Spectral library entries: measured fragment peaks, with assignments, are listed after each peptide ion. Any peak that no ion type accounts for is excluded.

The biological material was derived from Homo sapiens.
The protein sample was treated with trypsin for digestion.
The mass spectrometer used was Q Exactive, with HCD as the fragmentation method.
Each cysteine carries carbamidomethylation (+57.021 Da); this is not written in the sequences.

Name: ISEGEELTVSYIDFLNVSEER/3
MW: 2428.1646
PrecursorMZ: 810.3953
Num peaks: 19
120.081 100 immonium F
136.076 57 immonium Y
175.119 38 y1
201.123 17 b2
229.118 17 internal ID
304.162 18 y2
520.235 55 y4
619.305 22 y5
645.271 18 b6
733.345 79 y6
758.355 17 b7
841.393 17 b8-H2O
846.429 43 y7
940.459 16 b9-H2O
993.506 61 y8
1027.488 21 b10-H2O
1108.524 79 y9
1221.611 22 y10
1471.700 15 y12
Estimated confidence: 0.99

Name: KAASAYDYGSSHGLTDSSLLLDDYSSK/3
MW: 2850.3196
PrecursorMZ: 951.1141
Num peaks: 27
110.071 36 immonium H
129.102 100 y1-H2O
136.075 18 immonium Y
234.145 21 y2
321.177 30 y3
484.240 42 y4
599.265 31 y5
648.285 33 b13²⁺
648.786 37 b13²⁺ iso1
704.827 17 b14²⁺
705.327 18 b14²⁺ iso1
707.333 21 b7
714.292 32 y6
812.864 17 b16²⁺
827.376 38 y7
940.461 32 y8
945.443 27 p-NH3³⁺
947.934 17 b19-NH3²⁺
1101.482 14 b11
1140.576 15 y10
1227.607 27 y11
1342.635 18 y12
1343.639 20 y12 iso1
1443.683 28 y13
1444.685 31 y13 iso1
1613.788 22 y15
1614.789 30 y15 iso1
Estimated confidence: 0.99